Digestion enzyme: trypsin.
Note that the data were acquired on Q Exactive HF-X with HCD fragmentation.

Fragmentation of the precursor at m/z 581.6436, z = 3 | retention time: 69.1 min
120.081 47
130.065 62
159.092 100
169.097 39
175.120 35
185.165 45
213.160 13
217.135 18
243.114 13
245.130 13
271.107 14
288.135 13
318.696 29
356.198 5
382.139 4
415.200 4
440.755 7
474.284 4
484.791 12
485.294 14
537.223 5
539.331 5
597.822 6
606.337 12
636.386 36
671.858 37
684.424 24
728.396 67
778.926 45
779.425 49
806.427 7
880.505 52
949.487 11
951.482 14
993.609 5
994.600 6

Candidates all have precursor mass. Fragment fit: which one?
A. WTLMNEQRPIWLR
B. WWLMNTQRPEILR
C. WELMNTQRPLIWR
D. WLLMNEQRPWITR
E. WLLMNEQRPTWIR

Chosen: A (WTLMNEQRPIWLR).

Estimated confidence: very strong, 99%
Identified fragments: 175.120 [y_1], 474.284 [y_3], 684.424 [y_5], 484.791 [y_7²⁺], 606.337 [y_9²⁺], 671.858 [y_10²⁺], 728.396 [y_11²⁺], 778.926 [y_12²⁺], 288.135 [b_2], 597.822 [y_9-NH3²⁺], 159.092 [imm. W], 485.294 [y_7²⁺ isotope], 779.425 [y_12²⁺ isotope]